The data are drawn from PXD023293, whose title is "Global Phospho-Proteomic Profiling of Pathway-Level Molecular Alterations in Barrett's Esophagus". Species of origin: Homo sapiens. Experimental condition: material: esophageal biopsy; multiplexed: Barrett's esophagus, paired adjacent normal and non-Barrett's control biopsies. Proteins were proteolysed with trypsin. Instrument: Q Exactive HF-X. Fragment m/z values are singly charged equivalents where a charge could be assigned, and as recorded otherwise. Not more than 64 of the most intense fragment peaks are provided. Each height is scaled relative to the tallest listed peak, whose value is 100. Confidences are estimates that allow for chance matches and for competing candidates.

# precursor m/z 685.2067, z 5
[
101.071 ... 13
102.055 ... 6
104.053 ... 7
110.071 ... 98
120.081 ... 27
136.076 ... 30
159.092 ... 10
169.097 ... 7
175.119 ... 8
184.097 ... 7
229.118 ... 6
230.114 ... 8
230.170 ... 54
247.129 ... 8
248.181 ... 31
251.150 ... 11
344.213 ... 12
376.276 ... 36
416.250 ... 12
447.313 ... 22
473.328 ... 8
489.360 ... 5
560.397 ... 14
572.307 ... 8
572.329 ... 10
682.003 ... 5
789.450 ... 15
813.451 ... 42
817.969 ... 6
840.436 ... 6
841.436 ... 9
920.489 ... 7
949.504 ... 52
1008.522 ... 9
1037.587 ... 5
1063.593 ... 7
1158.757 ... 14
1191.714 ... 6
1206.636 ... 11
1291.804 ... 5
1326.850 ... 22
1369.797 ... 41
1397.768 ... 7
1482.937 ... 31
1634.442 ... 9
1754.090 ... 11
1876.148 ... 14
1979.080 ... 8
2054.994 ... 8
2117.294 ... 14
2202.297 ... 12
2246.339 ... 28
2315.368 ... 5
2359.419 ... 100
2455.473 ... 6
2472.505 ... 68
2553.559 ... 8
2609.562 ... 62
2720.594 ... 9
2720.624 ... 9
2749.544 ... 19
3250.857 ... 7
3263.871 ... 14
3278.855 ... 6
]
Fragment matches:
y1 +K[TMT6plex]	376.28
y2 +A	447.31
y3 +L	560.40
b9	1158.76
b11 +PA	1326.85
b13 +VG	1482.94
b16 +IGT	1754.09
b24	2749.54
y7-17	1037.59
immonium Q	101.07
immonium E	102.06
immonium H	110.07
cleaved tag	230.17
Peptide: [TMT6plex]-LVGRPPLPVPAVGIGTVHLHQHEDILAK[TMT6plex]
Estimated confidence: 0.70